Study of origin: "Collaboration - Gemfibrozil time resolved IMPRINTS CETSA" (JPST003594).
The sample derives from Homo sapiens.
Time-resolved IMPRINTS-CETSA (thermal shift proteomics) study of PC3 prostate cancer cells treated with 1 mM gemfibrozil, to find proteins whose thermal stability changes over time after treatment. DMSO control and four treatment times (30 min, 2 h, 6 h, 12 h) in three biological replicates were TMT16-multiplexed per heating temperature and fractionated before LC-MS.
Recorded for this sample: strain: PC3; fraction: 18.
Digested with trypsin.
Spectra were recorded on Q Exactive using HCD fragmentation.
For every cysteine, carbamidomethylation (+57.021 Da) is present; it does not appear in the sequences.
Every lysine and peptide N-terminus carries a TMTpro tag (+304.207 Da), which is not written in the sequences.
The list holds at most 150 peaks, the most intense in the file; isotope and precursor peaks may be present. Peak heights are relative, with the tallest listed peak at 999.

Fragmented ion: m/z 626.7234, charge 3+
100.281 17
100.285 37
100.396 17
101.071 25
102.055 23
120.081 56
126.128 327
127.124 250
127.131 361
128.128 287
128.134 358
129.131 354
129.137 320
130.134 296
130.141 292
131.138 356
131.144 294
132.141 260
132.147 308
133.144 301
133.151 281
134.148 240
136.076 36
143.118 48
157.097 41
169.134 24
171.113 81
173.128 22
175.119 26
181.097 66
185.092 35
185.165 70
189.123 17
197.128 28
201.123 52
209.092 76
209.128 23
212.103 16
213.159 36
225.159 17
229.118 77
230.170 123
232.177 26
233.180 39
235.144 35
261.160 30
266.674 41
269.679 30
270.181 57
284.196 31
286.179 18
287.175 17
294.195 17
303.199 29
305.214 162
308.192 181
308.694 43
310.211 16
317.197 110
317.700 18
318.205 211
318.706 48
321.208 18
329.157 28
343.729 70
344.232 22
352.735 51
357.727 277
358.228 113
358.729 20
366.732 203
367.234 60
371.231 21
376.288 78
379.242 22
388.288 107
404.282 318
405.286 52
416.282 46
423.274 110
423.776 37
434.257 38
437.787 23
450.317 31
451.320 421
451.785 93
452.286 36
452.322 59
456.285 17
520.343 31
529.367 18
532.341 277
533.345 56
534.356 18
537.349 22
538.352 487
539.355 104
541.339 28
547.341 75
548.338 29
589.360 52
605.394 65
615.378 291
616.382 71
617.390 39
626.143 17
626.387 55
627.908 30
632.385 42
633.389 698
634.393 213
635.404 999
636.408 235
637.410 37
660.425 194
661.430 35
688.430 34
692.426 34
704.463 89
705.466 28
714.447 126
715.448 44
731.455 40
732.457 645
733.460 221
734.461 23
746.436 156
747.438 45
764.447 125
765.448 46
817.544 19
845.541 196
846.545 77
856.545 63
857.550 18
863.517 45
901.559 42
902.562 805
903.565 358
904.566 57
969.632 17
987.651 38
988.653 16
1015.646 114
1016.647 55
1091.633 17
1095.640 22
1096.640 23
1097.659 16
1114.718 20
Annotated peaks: 451.320 is y1, 538.352 is y2, 269.679 is y2^2+, 635.404 is y3, 318.205 is y3^2+, 764.447 is y4, 863.517 is y5, 404.282 is b1, 532.341 is b2, 633.389 is b3, 732.457 is b4, 845.541 is b5, 902.562 is b6, 1015.646 is b7, 1114.718 is b8, 520.343 is y2-H2O, 617.390 is y3-H2O, 746.436 is y4-H2O, 615.378 is b3-H2O, 714.447 is b4-H2O, 376.288 is a1, 605.394 is a3, 704.463 is a4, 817.544 is a5, 987.651 is a7, 143.118 is int. LG-CO, 157.097 is int. PS-CO, 171.113 is int. LG, 173.128 is int. TV-CO, 185.092 is int. PS, 185.165 is int. VL-CO, 201.123 is int. TV, 213.159 is int. VL, 229.118 is int. VE, 270.181 is int. VLG, 284.196 is int. LGL, 371.231 is int. TVLG, 101.071 is imm(Q), 102.055 is imm(E), 305.214 is intact tag, 126.128 is reporter ion, 127.124 is reporter ion, 127.131 is reporter ion, 128.128 is reporter ion, 128.134 is reporter ion, 129.131 is reporter ion, 129.137 is reporter ion, 130.134 is reporter ion, 130.141 is reporter ion, 131.138 is reporter ion, 131.144 is reporter ion, 132.141 is reporter ion, 132.147 is reporter ion, 133.144 is reporter ion, 133.151 is reporter ion, 134.148 is reporter ion, 318.706 is y3^2+ isotope, 405.286 is b1 isotope, 452.322 is y1 isotope, 533.345 is b2 isotope, 539.355 is y2 isotope, 616.382 is b3-H2O isotope, 634.393 is b3 isotope, 636.408 is y3 isotope, 637.410 is y3 2nd isotope, 705.466 is a4 isotope, 715.448 is b4-H2O isotope, 733.460 is b4 isotope, 734.461 is b4 2nd isotope, 747.438 is y4-H2O isotope, 765.448 is y4 isotope, 846.545 is b5 isotope, 903.565 is b6 isotope, 904.566 is b6 2nd isotope, 988.653 is a7 isotope, 1016.647 is b7 isotope
Top hit: VQTVLGLVEPSK
Chance of being right: 0.99
Modifications: only the fixed ones | Elemental formula: C73[13C]14H150N16[15N]4O24 | Calculated monoisotopic mass: 1877.1483 Da | Precursor error: +0.0 ppm | Matched intensity: 80% | Precursor neutral mass: 1877.148 Da | Residues the ladder does not order: none